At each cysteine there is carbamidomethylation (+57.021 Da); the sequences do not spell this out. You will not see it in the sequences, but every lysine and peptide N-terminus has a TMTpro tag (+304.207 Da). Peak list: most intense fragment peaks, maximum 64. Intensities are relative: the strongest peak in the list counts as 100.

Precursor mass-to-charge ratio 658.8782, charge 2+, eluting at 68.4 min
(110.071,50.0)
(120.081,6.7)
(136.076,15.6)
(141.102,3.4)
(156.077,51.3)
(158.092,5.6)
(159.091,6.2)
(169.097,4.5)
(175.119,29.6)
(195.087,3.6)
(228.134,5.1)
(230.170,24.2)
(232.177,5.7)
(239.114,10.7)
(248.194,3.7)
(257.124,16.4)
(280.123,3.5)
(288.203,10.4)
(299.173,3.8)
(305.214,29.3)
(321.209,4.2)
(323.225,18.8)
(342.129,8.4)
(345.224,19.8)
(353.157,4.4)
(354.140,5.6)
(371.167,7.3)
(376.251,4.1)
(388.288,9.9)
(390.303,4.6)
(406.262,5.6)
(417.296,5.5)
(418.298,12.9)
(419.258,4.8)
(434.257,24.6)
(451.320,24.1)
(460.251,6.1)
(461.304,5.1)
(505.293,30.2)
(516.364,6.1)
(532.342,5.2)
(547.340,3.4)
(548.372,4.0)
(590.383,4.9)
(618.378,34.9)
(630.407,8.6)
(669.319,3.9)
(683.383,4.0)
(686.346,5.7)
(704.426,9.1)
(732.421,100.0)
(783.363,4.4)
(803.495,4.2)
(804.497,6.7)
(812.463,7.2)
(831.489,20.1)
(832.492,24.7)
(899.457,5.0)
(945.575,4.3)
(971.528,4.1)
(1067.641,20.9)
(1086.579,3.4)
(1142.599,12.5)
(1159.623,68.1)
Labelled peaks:
175.12 y1
305.21 cleaved tag
345.22 y3
418.30 b1
460.25 y4
686.35 y6
158.09 y1-NH3
899.46 y8
390.30 a1
783.36 y7-NH3
669.32 y6-NH3
Top candidate: LVNPEDVAR
Match confidence: 0.90
Other candidates: -
Source protein: Heat shock 70 kDa protein 14 (Hspa14, Q99M31)
Precursor neutral mass: 1315.742 Da

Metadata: Species of origin: Mus musculus. The peptides come from proteins digested with trypsin. Instrument for these spectra: Orbitrap Fusion Lumos.